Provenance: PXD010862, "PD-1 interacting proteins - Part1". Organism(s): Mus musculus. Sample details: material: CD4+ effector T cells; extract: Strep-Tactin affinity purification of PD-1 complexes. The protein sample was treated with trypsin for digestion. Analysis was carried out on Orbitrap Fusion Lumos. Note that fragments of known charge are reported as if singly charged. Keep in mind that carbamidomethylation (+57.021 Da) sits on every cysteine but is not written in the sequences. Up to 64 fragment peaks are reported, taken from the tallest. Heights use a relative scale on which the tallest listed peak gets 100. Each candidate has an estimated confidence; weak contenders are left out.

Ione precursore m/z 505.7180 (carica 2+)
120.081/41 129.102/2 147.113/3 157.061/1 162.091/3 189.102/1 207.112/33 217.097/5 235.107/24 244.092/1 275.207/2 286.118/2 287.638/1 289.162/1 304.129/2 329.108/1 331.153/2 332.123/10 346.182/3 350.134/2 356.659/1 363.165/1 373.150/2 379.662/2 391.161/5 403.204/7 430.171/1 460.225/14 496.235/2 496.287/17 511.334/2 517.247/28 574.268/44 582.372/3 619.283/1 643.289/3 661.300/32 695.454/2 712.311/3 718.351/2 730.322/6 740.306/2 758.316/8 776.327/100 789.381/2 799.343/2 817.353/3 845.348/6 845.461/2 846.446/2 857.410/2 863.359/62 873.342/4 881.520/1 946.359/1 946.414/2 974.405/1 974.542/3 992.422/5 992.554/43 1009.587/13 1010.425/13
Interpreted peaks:
- 289.16: y3 +GGR
- 346.18: y4 +G
- 403.20: y5 +G
- 460.23: y6 +G
- 517.25: y7 +G
- 574.27: y8 +G
- 287.64: y8(2+)
- 661.30: y9 +S
- 331.15: y9(2+)
- 776.33: y10 +S(+27.99)
- 863.36: y11 +S
- 235.11: b2 +FS
- 350.13: b3 +S(+27.99)
- 643.29: y9-H2O
- 758.32: y10-H2O
- 379.66: y10-H2O(2+)
- 845.35: y11-H2O
- 217.10: b2-H2O
- 332.12: b3-H2O
- 207.11: a2
- 1010.43: precursor
- 120.08: imm F
Proposed peptide: FSS(+27.99)SGGGGGGGR
Confidence: 90%
Lower-ranked matches: none in contention
Modified residues: formylation on S3
Monoisotopic mass: 1009.4213 Da
Error: +0.1 ppm
Matched intensity: 74%
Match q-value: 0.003